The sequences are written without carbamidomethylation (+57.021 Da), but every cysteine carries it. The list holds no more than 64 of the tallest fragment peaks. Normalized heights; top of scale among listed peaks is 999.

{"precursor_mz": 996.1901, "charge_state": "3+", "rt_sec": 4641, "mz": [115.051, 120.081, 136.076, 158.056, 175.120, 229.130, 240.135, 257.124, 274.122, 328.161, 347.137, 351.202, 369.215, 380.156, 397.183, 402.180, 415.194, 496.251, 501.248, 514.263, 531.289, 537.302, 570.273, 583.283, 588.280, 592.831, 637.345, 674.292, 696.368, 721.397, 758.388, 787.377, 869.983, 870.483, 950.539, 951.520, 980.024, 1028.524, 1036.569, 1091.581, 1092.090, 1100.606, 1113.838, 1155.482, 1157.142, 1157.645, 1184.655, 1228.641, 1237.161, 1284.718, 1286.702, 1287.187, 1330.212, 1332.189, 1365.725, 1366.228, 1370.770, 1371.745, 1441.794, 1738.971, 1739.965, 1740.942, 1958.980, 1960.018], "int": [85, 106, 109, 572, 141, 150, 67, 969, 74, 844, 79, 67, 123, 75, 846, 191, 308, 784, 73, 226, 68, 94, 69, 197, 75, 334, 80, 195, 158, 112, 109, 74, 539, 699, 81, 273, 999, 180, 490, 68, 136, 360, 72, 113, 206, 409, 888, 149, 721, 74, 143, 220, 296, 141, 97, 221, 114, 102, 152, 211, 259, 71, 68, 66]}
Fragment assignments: 175.12 [y1 +R] | 637.35 [y5] | 950.54 [y8 +SII] | 1184.66 [y10 +PH] | 592.83 [y10++] | 1370.77 [y12 +SV] | 1441.79 [y13 +A] | 721.40 [y13++] | 1738.97 [y16 +PTV] | 869.98 [y16++] | 951.52 [y17++ +Y] | 980.02 [y18++ +G] | 1036.57 [y19++ +I] | 1100.61 [y20++ +Q] | 1157.14 [y21++ +L] | 1237.16 [y22++ +C] | 1286.70 [y23++ +V] | 1330.21 [y24++ +S] | 1365.73 [y25++ +A] | 158.06 [b1 +[+43.0058]-N] | 257.12 [b2 +V] | 328.16 [b3 +A] | 415.19 [b4 +S] | 514.26 [b5 +V] | 674.29 [b6 +C] | 787.38 [b7 +L] | 1028.52 [b9 +QI] | 1091.58 [y20-H2O++] | 1092.09 [y20-NH3++] | 1228.64 [y22-NH3++] | 397.18 [b4-H2O] | 496.25 [b5-H2O] | 229.13 [a2] | 274.12 [int CL] | 347.14 [int SVC] | 369.22 [int PTVA] | 402.18 [int CLQ] | 501.25 [int VCLQ] | 136.08 [imm Y] | 870.48 [y16++ 13C] | 1157.65 [y21++ 13C] | 1366.23 [y25++ 13C] | 1739.97 [y16 13C]
Sequence: [+43.0058]-NVASVCLQIGYPTVASVPHSIINGYKR
Match confidence: high, 99%
Not ruled out: none
Monoisotopic mass: 2985.5495 Da; Species: Homo sapiens; Order not shown by the fragments: P12-V14, S16-V17, P18-H19, S20-I22, N23-K26

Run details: The specimen is from Homo sapiens. The sample: strain: Jurkat; extract: K-GG peptide immunoprecipitation; method: SILAC triple labelling (light/medium/heavy), basic reversed-phase fractionation; fraction: basic reversed-phase fraction 1. The enzyme used for digestion was trypsin. How were the ions fragmented? By HCD.